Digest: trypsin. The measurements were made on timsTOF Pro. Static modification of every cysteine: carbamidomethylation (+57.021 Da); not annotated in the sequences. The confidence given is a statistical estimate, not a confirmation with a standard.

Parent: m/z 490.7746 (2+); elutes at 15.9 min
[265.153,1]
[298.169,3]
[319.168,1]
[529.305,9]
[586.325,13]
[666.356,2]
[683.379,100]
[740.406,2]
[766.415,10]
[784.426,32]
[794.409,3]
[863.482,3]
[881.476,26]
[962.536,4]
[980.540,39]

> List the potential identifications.
1. VPTPGPLSGR [99%]

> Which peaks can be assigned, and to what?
{"319.168": "y3+ +SGR", "529.305": "y5+ +PL", "265.153": "y5++", "586.325": "y6+ +G", "683.379": "y7+ +P", "784.426": "y8+ +T", "881.476": "y9+ +P", "298.169": "b3+ +VPT", "666.356": "y7-NH3+", "766.415": "y8-H2O+", "980.540": "precursor+"}

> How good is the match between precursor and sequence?
Against the calculated m/z of 490.7798, the error is -10.6 ppm.